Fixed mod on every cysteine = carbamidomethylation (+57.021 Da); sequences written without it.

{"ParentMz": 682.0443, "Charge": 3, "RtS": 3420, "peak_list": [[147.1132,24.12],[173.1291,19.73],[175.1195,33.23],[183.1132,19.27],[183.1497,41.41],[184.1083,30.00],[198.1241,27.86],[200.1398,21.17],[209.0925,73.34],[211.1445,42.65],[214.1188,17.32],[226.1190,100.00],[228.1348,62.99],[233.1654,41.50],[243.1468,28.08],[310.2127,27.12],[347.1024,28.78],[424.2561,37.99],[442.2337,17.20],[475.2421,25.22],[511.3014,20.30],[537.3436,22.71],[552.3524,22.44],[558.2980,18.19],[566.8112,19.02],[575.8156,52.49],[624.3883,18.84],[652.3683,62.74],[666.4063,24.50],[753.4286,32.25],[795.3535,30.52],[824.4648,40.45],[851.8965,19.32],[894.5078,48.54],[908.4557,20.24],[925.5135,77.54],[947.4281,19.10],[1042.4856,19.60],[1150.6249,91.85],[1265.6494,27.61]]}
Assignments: 147.1132 y1 +K | 511.3014 y4 +NHL | 624.3883 y5 +L | 753.4286 y6 +E | 824.4648 y7 +A | 925.5135 y8 +T | 1150.6249 y10 +PQ | 575.8156 y10^2 | 1265.6494 y11 +D | 243.1468 b2 +NK | 552.3524 b5 +PIV | 894.5078 b8 +NID | 566.8112 y10-H2O^2 | 226.1190 b2-NH3 | 183.1497 int. PI-CO | 200.1398 int. NI-CO | 211.1445 int. PI | 214.1188 int. VN | 228.1348 int. NI | 310.2127 int. PIV | 424.2561 int. PIVN | 442.2337 int. VNID | 537.3436 int. PIVNI | 652.3683 int. PIVNID
Candidate sequences: {"NKPIVNIDPQTAELNHLK": "99%"}
Formula: C90H150N26O28
Share of listed intensity explained: 68%
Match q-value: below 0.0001
Organism: Homo sapiens

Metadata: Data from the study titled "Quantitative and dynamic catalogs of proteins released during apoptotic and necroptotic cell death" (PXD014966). Sampled organism(s): Homo sapiens. Recorded for this sample: treatment: vehicle (DMSO); time: 7 h; method: label-free. Cleavage enzyme: trypsin. MS/MS fragmentation: HCD.